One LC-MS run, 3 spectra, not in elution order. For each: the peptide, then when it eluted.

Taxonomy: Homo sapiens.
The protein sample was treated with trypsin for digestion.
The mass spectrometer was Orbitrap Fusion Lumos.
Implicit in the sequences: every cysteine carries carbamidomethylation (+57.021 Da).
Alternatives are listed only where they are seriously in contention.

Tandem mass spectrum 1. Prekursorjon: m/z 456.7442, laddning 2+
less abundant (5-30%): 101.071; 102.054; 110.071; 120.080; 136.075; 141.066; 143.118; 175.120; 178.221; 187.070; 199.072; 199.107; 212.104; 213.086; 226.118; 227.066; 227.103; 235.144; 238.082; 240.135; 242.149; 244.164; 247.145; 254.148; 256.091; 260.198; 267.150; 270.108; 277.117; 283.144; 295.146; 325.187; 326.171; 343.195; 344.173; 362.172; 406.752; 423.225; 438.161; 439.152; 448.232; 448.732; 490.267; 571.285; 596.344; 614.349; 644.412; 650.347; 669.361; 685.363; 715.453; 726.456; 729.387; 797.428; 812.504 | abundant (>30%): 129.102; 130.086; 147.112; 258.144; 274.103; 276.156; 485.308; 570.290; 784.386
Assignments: 129.102 y1-H2O, 784.386 y6, 147.112 y1, 130.086 y1-NH3, 570.290 y4, 276.156 y2, 258.144 y2-H2O, 120.080 imm. F, 423.225 y3, 669.361 y5, 362.172 DVF internal, 102.054 imm. E, 226.118 b2-H2O, 448.732 prec-NH3++ 13C, 448.232 prec-NH3++, 227.103 b2-NH3, 326.171 b3-NH3, 490.267 b4, 343.195 b3, 325.187 b3-H2O
Best hit: KDVFFEK 99%
tR = 31.6 min

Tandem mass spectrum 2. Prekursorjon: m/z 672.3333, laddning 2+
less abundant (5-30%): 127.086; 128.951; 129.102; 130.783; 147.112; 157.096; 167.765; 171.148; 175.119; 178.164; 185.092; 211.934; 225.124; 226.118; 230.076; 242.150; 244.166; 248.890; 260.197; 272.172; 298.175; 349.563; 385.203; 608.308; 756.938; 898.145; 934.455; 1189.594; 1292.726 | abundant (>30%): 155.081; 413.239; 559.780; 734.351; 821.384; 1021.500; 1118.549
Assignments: 734.351 y7, 821.384 y8, 1118.549 y11, 559.780 y11++, 155.081 b2, 1021.500 y10, 226.118 b3, 934.455 y9, 127.086 a2, 129.102 y1-H2O, 185.092 PS internal, 1189.594 y12, 147.112 y1, 298.175 PSL internal, 157.096 PS-CO internal
Best hit: GPAPSLSPGSSCVK 99%
tR = 32.7 min

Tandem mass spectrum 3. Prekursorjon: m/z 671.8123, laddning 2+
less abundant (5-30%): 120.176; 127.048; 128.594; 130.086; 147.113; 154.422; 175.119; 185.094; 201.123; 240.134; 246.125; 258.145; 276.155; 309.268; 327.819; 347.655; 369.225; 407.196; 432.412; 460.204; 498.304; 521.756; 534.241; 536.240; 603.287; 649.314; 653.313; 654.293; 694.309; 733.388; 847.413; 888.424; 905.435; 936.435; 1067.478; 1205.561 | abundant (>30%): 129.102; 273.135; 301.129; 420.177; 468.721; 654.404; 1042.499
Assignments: 301.129 b2, 1042.499 y8, 273.135 a2, 468.721 b7++, 129.102 y1-H2O, 420.177 b3-H2O, 905.435 y7, 258.145 y2-H2O, 147.113 y1, 1205.561 y9, 276.155 y2, 936.435 b7, 407.196 y3, 130.086 y1-NH3, 888.424 y7-NH3, 521.756 y8++, 603.287 y9++, 347.655 b5++, 1067.478 b8, 649.314 y5, 694.309 b5, 534.241 b8++, 536.240 y4, 460.204 b7-NH3++
Best hit: HYHQQIEMEK 99%
tR = 23.2 min